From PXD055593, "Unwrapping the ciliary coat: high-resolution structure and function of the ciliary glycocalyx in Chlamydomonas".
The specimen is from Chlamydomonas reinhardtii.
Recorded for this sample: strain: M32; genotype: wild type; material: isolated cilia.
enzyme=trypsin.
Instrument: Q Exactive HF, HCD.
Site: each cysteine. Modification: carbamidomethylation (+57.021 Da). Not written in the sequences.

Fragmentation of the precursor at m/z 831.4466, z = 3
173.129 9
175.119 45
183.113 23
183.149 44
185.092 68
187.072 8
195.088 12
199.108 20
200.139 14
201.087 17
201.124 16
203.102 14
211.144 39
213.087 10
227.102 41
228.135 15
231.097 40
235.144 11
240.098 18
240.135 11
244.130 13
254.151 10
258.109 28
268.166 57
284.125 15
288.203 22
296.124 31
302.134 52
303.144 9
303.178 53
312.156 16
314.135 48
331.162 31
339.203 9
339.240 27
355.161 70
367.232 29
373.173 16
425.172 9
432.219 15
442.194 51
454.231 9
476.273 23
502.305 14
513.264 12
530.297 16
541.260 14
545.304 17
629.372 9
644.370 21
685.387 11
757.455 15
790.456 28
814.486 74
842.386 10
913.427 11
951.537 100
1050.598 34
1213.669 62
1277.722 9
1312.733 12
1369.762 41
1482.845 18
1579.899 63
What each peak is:
y1: 175.12
y3: 303.18
y4: 432.22
y5: 545.30
y6: 644.37
y7: 757.46
y8: 814.49
y9: 951.54
y9^2+: 476.27
y10: 1050.60
y11: 1213.67
y12: 1312.73
y13: 1369.76
y13^2+: 685.39
y14: 1482.85
y15: 1579.90
y15^2+: 790.46
b2: 185.09
b3: 314.14
b4: 442.19
b5: 541.26
b8: 842.39
b9: 913.43
b3-18: 296.12
b4-17: 425.17
a5: 513.26
int. VT-28: 173.13
int. VT-18: 183.11
int. PL-28: 183.15
int. EG: 187.07
int. HG: 195.09
int. PE-28: 199.11
int. QV-28: 200.14
int. EA: 201.09
int. VT: 201.12
int. TE-28: 203.10
int. PL: 211.14
int. TE-18: 213.09
int. PE: 227.10
int. QV: 228.14
int. TE: 231.10
int. EQ-18: 240.10
int. AAP: 240.14
int. EQ: 258.11
int. PLG: 268.17
int. TEA-18: 284.13
int. TEA: 302.13
int. APLG: 339.20
int. PEQ: 355.16
int. PLGV: 367.23
int. TEAA: 373.17
int. PEQV: 454.23
int. PLGVY: 530.30
Putative peptide: SPEQVTEAAPLGVYVHGLVLEGAR
Match probability: 0.99
PTMs: none; Elemental formula: C111H178N30O35; Calculated mass: 2491.3071 Da; Mass error: +4.4 ppm; Share of listed intensity explained: 90%; Cleavages seen: 19 of 23; Neutral mass: 2491.318 Da; Termini: one end was not made by the enzyme